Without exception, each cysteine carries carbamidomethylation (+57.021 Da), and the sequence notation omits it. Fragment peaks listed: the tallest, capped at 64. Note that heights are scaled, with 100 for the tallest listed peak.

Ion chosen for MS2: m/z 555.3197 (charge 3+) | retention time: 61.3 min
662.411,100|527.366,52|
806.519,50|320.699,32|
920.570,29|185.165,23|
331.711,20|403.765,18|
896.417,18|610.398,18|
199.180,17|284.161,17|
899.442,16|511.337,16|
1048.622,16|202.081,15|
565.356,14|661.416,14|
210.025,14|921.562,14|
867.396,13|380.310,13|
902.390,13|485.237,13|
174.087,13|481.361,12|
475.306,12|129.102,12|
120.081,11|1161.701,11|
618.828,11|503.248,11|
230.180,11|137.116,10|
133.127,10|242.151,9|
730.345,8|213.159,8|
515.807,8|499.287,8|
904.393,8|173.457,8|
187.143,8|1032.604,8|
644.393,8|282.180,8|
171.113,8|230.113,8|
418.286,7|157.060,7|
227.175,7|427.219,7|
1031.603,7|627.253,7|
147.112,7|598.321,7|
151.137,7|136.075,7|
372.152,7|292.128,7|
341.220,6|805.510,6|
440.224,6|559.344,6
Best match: NSSTIIQNPVETPK[Label:2H(4)]K[Label:2H(4)] 0.99
Mods: a SILAC label on K14 and a SILAC label on K15
Chemical formula: C71H114[2H]8N20O25
Theoretical neutral mass: 1662.9392 Da
Bond coverage: 9 of 14
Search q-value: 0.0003
From protein: Coilin (COIL, P38432)
Residues: 445-459
Protein's organism: Homo sapiens
Observed mass: 1662.937 Da
Identified fragments:
- y1-H2O, 133.127
- y1, 151.137
- a2, 174.087
- b2, 202.081
- b4-H2O, 372.152
- y3, 380.310
- y7(2+), 403.765
- int PVET, 427.219
- y4, 481.361
- b5-H2O, 485.237
- b5, 503.248
- y9-H2O(2+), 515.807
- b6-H2O, 598.321
- y5, 610.398
- y7, 806.519
- y8, 920.570
- y9-NH3, 1031.603
- y9-NH3 M+1, 1032.604
- y9, 1048.622
- y10, 1161.701

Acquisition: Taxonomy: Homo sapiens. Experimental condition: strain: HEK293T; material: cells; extract: FLAG pull-down of PP7-tagged RNA. The enzyme used for digestion was trypsin. Mass spectrometer Orbitrap Fusion, fragmentation HCD.